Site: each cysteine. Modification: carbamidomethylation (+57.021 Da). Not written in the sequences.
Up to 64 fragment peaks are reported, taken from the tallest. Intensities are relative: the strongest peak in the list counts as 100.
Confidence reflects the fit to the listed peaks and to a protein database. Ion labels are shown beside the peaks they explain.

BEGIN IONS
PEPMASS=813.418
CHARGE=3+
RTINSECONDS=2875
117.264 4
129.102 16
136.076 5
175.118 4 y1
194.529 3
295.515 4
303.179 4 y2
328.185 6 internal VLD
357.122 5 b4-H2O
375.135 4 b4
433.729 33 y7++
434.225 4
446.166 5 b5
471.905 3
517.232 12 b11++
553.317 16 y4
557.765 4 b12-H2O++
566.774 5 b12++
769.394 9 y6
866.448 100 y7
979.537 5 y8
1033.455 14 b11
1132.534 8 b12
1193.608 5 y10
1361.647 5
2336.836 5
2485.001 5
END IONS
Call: [Acetyl]-AGGM[Oxidation]ATTGKEAVLDVIPTDIHQR
Conf.: moderate, 80%
Also possible: none found

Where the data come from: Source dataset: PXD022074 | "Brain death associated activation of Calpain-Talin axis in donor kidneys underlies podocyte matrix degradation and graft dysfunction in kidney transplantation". The sample was taken from Homo sapiens. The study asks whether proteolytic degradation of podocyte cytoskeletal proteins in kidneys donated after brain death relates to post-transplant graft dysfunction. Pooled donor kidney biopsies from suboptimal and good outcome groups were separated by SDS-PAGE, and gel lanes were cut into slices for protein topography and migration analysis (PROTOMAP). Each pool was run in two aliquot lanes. Digestion: trypsin. MS instrument: Q Exactive HF.